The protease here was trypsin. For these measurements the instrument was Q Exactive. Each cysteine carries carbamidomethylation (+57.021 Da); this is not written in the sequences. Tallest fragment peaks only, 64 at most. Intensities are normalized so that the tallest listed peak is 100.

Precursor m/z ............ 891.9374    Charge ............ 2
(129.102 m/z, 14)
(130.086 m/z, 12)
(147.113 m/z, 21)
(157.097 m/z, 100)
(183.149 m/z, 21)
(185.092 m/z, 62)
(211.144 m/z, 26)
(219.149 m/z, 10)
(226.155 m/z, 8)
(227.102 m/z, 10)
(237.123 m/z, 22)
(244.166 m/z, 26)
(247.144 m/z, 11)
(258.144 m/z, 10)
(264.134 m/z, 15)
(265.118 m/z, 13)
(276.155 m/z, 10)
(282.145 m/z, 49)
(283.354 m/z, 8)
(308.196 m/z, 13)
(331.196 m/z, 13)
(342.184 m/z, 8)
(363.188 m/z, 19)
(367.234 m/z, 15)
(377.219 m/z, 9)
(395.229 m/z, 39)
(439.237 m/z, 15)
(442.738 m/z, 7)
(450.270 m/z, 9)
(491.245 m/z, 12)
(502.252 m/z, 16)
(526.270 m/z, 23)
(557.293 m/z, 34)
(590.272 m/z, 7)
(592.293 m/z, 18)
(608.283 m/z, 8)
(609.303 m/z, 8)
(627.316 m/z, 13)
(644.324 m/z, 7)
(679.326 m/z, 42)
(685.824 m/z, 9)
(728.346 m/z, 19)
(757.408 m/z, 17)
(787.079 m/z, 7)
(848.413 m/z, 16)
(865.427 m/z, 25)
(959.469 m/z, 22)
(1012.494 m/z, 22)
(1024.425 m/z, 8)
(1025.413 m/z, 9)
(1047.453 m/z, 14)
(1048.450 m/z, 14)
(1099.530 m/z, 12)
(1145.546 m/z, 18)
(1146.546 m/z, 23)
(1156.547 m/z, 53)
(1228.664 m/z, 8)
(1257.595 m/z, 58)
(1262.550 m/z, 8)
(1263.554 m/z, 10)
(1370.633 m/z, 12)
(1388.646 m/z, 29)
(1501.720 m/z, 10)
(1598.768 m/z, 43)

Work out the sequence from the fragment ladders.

With a charge of 2+, the precursor at m/z 891.9374 amounts to 1781.860 Da as a neutral molecule.

y ions in order from the C-terminus, measured from water plus a proton (19.018):
y1 147.113: +128.095 = K
y2 276.155: +129.042 = E
y3 363.188: +87.033 = S
y4 491.245: +128.057 = Q
y5 592.293: +101.048 = T
y6 679.326: +87.033 = S
y8 865.427: +186.101 = a gap (could be S + V, in either order)
y9 1012.494: +147.067 = F
y10 1099.530: +87.036 = S
y11 1156.547: +57.017 = G
y12 1257.595: +101.048 = T
y13 1388.646: +131.051 = M
y14 1501.720: +113.074 = L/I
y15 1598.768: +97.048 = P
From the final y ion to the full peptide (MH+): 184.10 = a gap (could be P + S, in either order)

Series: b; read from: N-terminus; start: a proton (1.007):
b2 185.092: +184.085 = a gap (could be P + S, in either order)
b3 282.145: +97.053 = P
b4 395.229: +113.084 = L/I
b5 526.270: +131.041 = M
b6 627.316: +101.046 = T

Partial sequence: {184.085}PLMTGSF{186.101}STQSEK. I and L are not distinguished.

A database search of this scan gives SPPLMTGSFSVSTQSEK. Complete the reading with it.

The gap of 184.085 is SP, calculated 184.085.
The gap of 186.101 is SV, calculated 186.100.
Peptide mass: 1781.851 Da (calculated).

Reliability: fairly confident
Fragment assignments: 157.10 is a2 | 185.09 is b2 | 1257.60 is y12 | 1156.55 is y11 | 282.15 is b3 | 1598.77 is y15 | 679.33 is y6 | 395.23 is b4 | 1388.65 is y13 | 211.14 is int PL | 865.43 is y8 | 526.27 is b5 | 1012.49 is y9 | 147.11 is y1 | 183.15 is int PL-CO | 363.19 is y3 | 592.29 is y5 | 848.41 is y16²⁺ | 367.23 is a4 | 439.24 is int PPLM | 264.13 is b3-H2O | 129.10 is y1-H2O | 627.32 is b6 | 308.20 is int PPL | 1370.63 is y13-H2O | 491.25 is y4 | 1099.53 is y10 | 130.09 is y1-NH3 | 276.16 is y2 | 1501.72 is y14 | 258.14 is y2-H2O | 377.22 is b4-H2O | 342.18 is int PLM | 609.30 is b6-H2O